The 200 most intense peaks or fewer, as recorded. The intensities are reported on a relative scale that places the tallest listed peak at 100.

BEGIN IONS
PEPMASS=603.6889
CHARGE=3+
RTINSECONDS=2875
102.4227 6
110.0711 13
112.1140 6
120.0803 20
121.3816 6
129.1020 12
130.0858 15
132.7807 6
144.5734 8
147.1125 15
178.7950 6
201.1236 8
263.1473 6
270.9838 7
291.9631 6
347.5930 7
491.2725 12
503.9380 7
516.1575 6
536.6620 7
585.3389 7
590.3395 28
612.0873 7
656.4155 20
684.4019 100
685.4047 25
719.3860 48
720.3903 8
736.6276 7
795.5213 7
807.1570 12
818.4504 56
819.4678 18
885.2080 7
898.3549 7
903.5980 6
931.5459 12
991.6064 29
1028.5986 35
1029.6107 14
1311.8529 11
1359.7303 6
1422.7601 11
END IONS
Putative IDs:
1. EVRLSVPPLVEVMRGK - firm
Molecular formula: C80H141N23O22S
Calculated monoisotopic mass: 1808.0342 Da
Precursor mass error: +5.9 ppm
Cleavages seen: 9 of 15
Fragment matches: y1-18 at 129.1020; y1-17 at 130.0858; y1 at 147.1125; a2 at 201.1236; y4 at 491.2725; b5 at 585.3389; y5 at 590.3395; b6 at 684.4019; b6 isotope at 685.4047; y6 at 719.3860; y6 isotope at 720.3903; y7 at 818.4504; y8 at 931.5459; b9 at 991.6064; y9 at 1028.5986; y9 isotope at 1029.6107

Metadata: Sample from Homo sapiens. Fragmentation was carried out by HCD.